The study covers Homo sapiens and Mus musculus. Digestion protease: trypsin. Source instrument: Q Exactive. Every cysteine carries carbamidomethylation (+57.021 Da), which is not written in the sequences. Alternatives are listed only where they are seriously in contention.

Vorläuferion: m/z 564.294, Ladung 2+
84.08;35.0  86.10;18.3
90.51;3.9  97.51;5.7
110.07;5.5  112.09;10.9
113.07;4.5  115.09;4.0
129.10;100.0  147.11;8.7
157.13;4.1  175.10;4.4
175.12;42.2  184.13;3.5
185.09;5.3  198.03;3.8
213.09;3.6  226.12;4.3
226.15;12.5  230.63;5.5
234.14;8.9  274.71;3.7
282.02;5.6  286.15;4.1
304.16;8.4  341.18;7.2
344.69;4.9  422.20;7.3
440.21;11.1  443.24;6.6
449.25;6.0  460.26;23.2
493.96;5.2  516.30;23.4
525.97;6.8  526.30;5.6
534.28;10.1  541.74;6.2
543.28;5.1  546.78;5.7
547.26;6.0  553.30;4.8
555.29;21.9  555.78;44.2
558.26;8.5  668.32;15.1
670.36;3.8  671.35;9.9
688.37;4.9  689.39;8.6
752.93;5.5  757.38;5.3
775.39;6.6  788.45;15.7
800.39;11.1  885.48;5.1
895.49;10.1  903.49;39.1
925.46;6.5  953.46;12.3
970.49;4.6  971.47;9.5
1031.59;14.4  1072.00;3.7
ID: (-17.03)-QAKELDRER, confident, 99%
Calculated monoisotopic mass: 1126.5731 Da | Backbone bonds with an ion: 5 of 8 | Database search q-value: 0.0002 | Precursor neutral mass: 1126.573 Da
Interpreted peaks:
| m/z | ion |
|---|---|
| 84.08 | immonium K-NH3 |
| 86.10 | immonium L/I |
| 112.09 | immonium R-NH3 |
| 175.12 | y1 |
| 286.15 | y2-H2O |
| 304.16 | y2 |
| 344.69 | y5^2+ |
| 422.20 | b4-H2O |
| 440.21 | b4 |
| 443.24 | y3-NH3 |
| 460.26 | y3 |
| 553.30 | b5 |
| 555.29 | precursor-H2O^2+ |
| 555.78 | precursor-NH3^2+ |
| 558.26 | y4-NH3 |
| 668.32 | b6 |
| 670.36 | y5-H2O |
| 671.35 | y5-NH3 |
| 688.37 | y5 |
| 800.39 | y6-NH3 |
| 953.46 | b8 |